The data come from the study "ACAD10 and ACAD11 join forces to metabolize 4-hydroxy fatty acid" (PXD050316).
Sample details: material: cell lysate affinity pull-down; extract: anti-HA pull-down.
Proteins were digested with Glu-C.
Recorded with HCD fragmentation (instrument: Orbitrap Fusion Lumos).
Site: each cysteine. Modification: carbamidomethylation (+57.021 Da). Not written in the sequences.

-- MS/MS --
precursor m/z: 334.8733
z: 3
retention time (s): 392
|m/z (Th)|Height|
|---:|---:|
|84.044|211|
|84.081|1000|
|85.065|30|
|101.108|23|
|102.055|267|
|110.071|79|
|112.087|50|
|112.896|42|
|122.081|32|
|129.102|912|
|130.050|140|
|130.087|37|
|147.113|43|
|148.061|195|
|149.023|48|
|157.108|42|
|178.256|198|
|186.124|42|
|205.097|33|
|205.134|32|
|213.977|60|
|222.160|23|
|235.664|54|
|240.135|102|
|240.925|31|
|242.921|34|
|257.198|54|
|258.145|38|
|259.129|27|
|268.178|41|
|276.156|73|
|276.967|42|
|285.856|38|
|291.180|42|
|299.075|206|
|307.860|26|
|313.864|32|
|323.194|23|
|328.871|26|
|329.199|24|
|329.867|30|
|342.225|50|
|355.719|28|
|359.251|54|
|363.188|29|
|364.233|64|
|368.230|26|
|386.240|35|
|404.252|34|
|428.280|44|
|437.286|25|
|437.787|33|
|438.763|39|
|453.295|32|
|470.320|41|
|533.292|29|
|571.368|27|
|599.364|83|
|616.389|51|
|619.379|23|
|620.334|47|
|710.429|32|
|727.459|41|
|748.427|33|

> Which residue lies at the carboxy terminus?
That is glutamate (E).

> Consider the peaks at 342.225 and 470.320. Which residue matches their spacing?
The gap amounts to 128.095; the matching residue is lysine (K) at residue mass 128.095.

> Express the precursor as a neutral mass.
1001.598 Da. Working: subtract the proton mass 1.00728 from the m/z, then multiply by 3.

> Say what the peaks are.
m/z 148.061: y1
m/z 276.156: y2
m/z 404.252: y3
m/z 533.292: y4
m/z 342.225: b3
m/z 470.320: b4
m/z 235.664: b4++
m/z 599.364: b5
m/z 727.459: b6
m/z 364.233: b6++
m/z 428.280: b7++
m/z 130.050: y1-H2O
m/z 258.145: y2-H2O
m/z 259.129: y2-NH3
m/z 386.240: y3-H2O
m/z 268.178: b2-NH3
m/z 453.295: b4-NH3
m/z 291.180: b5-H2O++
m/z 710.429: b6-NH3
m/z 355.719: b6-NH3++
m/z 571.368: a5
m/z 328.871: parent-H2O+++
m/z 329.199: parent-NH3+++
m/z 84.044: imm E-H2O
m/z 84.081: imm K-NH3
m/z 101.108: imm K
m/z 102.055: imm E
m/z 112.087: imm R-NH3

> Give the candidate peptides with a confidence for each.
RKGKEKKE
Estimated probability: 99%

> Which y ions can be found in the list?
y1, y2, y3 and y4.

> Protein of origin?
Small ribosomal subunit protein uS11 (RPS14, P62263), residues 4 to 11.

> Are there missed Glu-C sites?
Missed sites: 1, after E5.

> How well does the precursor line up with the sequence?
Computed m/z 334.8733, giving -0.1 ppm error.